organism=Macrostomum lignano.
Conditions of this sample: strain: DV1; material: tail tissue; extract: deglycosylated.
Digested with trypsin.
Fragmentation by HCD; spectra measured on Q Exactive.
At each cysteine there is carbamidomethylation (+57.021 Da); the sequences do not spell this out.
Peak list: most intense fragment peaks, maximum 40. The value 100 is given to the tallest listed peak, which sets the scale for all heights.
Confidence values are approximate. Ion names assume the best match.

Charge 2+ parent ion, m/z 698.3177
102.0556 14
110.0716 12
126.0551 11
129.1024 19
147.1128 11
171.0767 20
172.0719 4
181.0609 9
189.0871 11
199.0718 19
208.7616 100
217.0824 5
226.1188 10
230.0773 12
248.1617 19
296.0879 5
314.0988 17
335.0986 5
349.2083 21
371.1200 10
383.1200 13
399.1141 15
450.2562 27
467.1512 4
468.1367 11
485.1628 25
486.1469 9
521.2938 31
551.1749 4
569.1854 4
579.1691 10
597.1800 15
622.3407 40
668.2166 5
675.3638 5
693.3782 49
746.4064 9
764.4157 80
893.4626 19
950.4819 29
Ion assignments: 147.1128 y1 +K | 248.1617 y2 +T | 349.2083 y3 +T | 450.2562 y4 +T | 521.2938 y5 +A | 622.3407 y6 +T | 693.3782 y7 +A | 764.4157 y8 +A | 893.4626 y9 +E | 950.4819 y10 +G | 217.0824 b2 +ES | 129.1024 y1-H2O | 675.3638 y7-H2O | 746.4064 y8-H2O | 199.0718 b2-H2O | 314.0988 b3-H2O | 485.1628 b5-H2O | 486.1469 b5-NH3 | 102.0556 a1 | 189.0871 a2 | 172.0719 internal NG | 230.0773 internal DN
Ranked matches:
1. ESDNGEAATATTTK | secure, 99%
PTMs: none
Molecular formula: C54H90N16O27
Calculated monoisotopic mass: 1394.6161 Da
Error: +3.4 ppm
Bonds covered: 11 of 13
Order not fixed by the main ion series: E1-S2, D3-N4